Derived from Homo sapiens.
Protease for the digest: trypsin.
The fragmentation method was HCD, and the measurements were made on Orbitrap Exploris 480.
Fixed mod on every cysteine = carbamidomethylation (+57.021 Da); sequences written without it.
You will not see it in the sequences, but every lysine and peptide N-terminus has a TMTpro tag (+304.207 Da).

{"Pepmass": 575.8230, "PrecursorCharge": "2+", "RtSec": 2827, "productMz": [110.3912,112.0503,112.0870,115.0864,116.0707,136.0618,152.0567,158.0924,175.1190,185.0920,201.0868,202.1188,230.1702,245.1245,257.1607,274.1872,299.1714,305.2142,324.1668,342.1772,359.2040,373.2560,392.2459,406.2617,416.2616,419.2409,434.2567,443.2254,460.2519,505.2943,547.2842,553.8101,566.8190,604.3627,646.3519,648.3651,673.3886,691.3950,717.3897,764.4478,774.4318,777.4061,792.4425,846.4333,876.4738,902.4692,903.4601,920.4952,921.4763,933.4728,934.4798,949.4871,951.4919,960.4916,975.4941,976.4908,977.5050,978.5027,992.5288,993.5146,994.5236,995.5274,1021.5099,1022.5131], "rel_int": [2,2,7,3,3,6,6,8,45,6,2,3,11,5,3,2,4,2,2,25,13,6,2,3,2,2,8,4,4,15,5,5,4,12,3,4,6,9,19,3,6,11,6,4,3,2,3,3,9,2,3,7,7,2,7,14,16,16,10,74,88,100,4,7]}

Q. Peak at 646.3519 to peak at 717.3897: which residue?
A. The observed gap, 71.0378, agrees with the residue mass of alanine (A), 71.0371.

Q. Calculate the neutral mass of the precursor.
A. 1149.631 Da = 2 × (m/z − 1.00728).

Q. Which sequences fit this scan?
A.
1. EAVSTPSR (confidence 99%)

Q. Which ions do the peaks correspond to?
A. y1 175.1190 | y3-17 342.1772 | y7 717.3897 | b2 505.2943 | y3 359.2040 | b3 604.3627 | b4 691.3950 | y1-17 158.0924 | b1 434.2567 | imm(R-17) 112.0870 | b5 792.4425 | b4-18 673.3886 | b5-18 774.4318 | y2-17 245.1245 | y5 547.2842 | y4 460.2519 | prec-18^2 566.8190 | y4-17 443.2254 | y6 646.3519 | a5 764.4478 | a1 406.2617 | cleaved tag 305.2142

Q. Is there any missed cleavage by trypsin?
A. None were missed.